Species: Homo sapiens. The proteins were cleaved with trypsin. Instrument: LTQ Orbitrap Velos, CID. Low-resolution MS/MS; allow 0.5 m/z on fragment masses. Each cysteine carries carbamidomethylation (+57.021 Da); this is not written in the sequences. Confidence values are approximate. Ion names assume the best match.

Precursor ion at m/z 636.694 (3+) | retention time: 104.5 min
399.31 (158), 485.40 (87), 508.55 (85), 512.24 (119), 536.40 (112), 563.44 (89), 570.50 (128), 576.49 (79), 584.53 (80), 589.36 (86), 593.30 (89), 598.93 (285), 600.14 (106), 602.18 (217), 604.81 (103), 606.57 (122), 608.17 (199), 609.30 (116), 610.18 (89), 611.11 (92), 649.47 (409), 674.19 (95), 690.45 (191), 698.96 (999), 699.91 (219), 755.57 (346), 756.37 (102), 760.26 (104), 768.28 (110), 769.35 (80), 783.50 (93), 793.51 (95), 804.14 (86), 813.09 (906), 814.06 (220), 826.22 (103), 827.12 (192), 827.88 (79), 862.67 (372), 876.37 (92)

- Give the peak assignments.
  [(485.40, "y8++"), (570.50, "y10++"), (598.93, "y11++"), (649.47, "y12++"), (698.96, "y13++"), (755.57, "y14++"), (813.09, "y15++"), (862.67, "y16++"), (399.31, "b4+"), (512.24, "b5+"), (593.30, "b6-H2O+")]

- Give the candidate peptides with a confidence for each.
  SPVDIVTGGISPVR(+6)DLDR(+6)
How sure: 99%
Not ruled out: nothing close

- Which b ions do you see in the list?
  b4 and b5.

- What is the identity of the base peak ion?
  The peak at m/z 698.96 is y13++: the last 13 residues (VTGGISPVRDLDR), charge 2+.

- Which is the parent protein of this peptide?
  Lipopolysaccharide-responsive and beige-like anchor protein (LRBA, P50851), residues 1488 to 1505.

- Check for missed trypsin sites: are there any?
  Missed cleavages: none.